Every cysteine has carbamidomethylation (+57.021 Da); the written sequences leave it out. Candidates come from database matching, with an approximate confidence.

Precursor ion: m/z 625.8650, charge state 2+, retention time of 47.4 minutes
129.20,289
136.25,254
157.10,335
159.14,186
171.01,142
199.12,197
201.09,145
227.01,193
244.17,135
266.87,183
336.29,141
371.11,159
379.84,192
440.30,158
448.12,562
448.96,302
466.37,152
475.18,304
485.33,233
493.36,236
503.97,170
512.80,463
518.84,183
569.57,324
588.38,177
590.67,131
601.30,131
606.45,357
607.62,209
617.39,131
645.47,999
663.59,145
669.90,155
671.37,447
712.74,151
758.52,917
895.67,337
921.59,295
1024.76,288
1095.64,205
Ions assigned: 645.47 y6 | 758.52 y7 | 448.12 y8^2 | 512.80 y9^2 | 606.45 b5 | 895.67 y8 | 157.10 y1-H2O | 569.57 y10^2 | 475.18 y4 | 1024.76 y9 | 493.36 b4 | 199.12 a2 | 227.01 b2 | 379.84 y7^2 or b7-H2O^2 | 588.38 y5 | 503.97 y9-H2O^2 | 663.59 b6
Best candidate: ILEHLGLSVNR
Assignment confidence: 0.99
Next best: none
Mods: none | Chemical formula: C55H95N17O16 | Calculated monoisotopic mass: 1249.7143 Da | Precursor error: +0.9 ppm | Intensity explained: 58% | Protein's organism: Methylorubrum extorquens | Order not fixed by the main ion series: S8-R11

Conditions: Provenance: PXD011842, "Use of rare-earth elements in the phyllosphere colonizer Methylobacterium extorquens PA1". The sample is from Methylorubrum extorquens PA1. Experimental condition: strain: PA1; material: bacterial cells. Enzymatic digestion was performed using trypsin. How were the spectra acquired? On Orbitrap Fusion, using HCD. Fragments were measured at unit resolution, so match them within 0.5 m/z.